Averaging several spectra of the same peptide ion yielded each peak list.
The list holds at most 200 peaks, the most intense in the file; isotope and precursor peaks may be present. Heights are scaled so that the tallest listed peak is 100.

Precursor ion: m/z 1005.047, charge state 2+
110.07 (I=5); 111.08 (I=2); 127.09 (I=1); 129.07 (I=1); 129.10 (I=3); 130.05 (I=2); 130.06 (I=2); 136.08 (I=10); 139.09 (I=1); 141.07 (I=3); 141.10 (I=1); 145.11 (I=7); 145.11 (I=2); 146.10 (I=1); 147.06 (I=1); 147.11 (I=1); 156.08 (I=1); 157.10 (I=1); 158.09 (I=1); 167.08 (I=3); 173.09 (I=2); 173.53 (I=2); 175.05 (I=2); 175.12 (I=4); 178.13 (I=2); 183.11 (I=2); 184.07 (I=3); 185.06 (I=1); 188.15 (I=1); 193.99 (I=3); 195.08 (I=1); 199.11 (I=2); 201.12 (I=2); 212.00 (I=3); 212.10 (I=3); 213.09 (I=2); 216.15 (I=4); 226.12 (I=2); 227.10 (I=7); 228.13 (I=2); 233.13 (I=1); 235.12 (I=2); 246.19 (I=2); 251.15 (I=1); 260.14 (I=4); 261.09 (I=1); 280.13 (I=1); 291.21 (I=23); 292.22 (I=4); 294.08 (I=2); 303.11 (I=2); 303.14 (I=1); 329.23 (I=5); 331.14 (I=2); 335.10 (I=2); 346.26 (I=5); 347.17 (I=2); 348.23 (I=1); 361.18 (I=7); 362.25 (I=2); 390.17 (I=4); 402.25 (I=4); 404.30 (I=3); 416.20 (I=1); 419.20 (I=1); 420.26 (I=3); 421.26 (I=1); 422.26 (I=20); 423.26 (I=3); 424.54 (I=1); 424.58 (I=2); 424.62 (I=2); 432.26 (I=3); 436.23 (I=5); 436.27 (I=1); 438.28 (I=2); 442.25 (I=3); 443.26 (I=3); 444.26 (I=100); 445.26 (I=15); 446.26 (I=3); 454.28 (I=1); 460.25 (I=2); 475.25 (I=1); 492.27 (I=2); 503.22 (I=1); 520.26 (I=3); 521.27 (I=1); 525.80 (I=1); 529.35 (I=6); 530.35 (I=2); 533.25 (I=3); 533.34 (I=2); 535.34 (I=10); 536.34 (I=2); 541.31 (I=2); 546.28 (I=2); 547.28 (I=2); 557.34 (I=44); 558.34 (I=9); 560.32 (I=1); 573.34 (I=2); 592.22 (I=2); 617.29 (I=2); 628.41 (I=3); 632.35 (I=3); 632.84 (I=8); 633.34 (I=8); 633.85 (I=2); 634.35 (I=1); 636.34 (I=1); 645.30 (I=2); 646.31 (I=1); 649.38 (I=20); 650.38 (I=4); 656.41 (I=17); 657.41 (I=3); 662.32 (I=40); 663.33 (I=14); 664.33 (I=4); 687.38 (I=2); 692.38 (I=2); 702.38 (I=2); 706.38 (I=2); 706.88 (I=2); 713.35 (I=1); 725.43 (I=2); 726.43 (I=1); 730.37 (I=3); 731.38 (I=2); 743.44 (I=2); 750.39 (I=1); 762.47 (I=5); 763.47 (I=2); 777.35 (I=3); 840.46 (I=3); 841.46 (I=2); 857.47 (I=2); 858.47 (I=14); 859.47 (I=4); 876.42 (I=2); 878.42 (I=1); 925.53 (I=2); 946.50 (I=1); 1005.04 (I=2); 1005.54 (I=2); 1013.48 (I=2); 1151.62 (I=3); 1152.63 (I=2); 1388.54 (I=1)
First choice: (+144.10)-ALDLVSDPEYINLMK(+144.10)
Chance of being right: 99%
Matched intensity: 59%
Cleavages seen: 13 of 14
What each peak is: 136.08 Imm-Y, 145.11 tag ion, 188.15 a1, 199.11 int(PE-CO), 213.09 int(DP), 216.15 b1, 227.10 int(PE), 228.13 int(IN), 291.21 y1, 292.22 y1 M+1, 329.23 b2, 390.17 int(PEY), 422.26 y2, 423.26 y2 M+1, 444.26 b3, 445.26 b3 M+1, 446.26 b3 M+2, 529.35 a4, 530.35 a4 M+1, 535.34 y3, 536.34 y3 M+1, 557.34 b4, 558.34 b4 M+1, 617.29 int(PEYIN), 628.41 a5, 632.35 y4-NH3, 649.38 y4, 650.38 y4 M+1, 656.41 b5, 657.41 b5 M+1, 725.43 b6-H2O, 726.43 b6-H2O M+1, 730.37 int(PEYINL), 731.38 int(PEYINL) M+1, 743.44 b6, 762.47 y5, 763.47 y5 M+1, 840.46 b7-H2O, 841.46 b7-H2O M+1, 858.47 b7, 859.47 b7 M+1, 925.53 y6, 1005.04 precursor²⁺, 1005.54 precursor²⁺ M+1, 1151.62 y8, 1152.63 y8 M+1

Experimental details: Source species: Plasmodium falciparum. MS/MS fragmentation: HCD.